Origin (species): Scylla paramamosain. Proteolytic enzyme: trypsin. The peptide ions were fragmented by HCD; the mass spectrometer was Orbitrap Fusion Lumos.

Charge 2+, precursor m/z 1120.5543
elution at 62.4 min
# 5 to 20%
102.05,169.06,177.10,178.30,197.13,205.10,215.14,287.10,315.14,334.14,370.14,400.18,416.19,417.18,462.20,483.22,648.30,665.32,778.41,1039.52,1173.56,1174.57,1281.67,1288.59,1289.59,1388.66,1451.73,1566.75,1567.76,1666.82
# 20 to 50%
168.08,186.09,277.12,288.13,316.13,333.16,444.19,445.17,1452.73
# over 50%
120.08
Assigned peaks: 120.08 = imm F | 277.12 = int(FE) | 316.13 = b3-NH3 | 1452.73 = y12 13C | 444.19 = b4-H2O | 333.16 = b3 | 168.08 = b2-H2O | 445.17 = b4-NH3 | 186.09 = b2 | 1451.73 = y12 | 177.10 = int(GF-CO) | 102.05 = imm E | 315.14 = b3-H2O | 205.10 = int(GF) | 334.14 = int(GFE) | 665.32 = y5 | 462.20 = b4 | 287.10 = int(DGN) | 169.06 = b2-NH3 | 1566.75 = y13 | 1039.52 = y8 | 400.18 = int(DGNL) | 778.41 = y6 | 648.30 = y5-NH3
Interpretation: QGFEIVDGNLQNFIRDDLF (90%)
Modified residues: none
Elemental formula: C101H150N26O32
Explained intensity: 74%
Protein: Basement membrane-specific heparan sulfate proteoglycan core protein (O3P69_003490, A0AAW0UMJ9)
Protein's organism: Scylla paramamosain
Neutral mass: 2239.094 Da
Peptide ends: one end was not made by the enzyme